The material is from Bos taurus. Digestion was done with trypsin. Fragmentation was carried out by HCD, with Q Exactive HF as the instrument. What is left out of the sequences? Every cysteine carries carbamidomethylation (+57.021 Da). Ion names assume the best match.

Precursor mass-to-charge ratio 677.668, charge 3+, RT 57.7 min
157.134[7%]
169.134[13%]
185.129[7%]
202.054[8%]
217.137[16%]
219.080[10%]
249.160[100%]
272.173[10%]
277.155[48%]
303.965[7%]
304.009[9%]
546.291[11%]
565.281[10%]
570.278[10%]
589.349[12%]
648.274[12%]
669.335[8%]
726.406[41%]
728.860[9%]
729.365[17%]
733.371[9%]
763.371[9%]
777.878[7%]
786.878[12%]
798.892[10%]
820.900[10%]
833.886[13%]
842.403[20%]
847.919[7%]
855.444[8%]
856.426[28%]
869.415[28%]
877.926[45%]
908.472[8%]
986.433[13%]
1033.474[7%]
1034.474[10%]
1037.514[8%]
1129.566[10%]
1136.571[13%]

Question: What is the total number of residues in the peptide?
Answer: 18 amino acid residues.

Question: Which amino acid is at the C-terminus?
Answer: Residue: arginine (R).

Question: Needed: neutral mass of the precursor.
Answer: From (m/z − 1.00728) × 3 we get 2029.982 Da.

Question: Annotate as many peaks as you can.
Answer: 272.173 is y(2) +PR | 589.349 is y(5) +GFL | 726.406 is y(6) +H | 546.291 is y(9)++ +HAR[Deamidated] | 669.335 is y(11)++ +MD | 763.371 is y(13)++ +ST | 798.892 is y(14)++ +A | 842.403 is y(15)++ +S | 877.926 is y(16)++ +A | 277.155 is b(2) +YL | 833.886 is y(15)-NH3++ | 869.415 is y(16)-NH3++ | 249.160 is a(2) | 157.134 is internal-LA-CO | 185.129 is internal-LA

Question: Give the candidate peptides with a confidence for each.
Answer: YLASASTMDHAR[Deamidated]HGFLPR
Posterior probability: 90%
Other possibilities: n/a

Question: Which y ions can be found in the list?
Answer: y2, y5, y6, y9, y11, y13, y14, y15 and y16.

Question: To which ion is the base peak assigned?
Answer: Assignment for m/z 249.160: a(2), i.e. the first 2 residues (YL), charge 1+, minus CO.

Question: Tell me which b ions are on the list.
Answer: b2.

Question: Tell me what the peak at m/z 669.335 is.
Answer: The m/z 669.335 peak is y(11)++, meaning the last 11 residues (MDHARHGFLPR), charge 2+.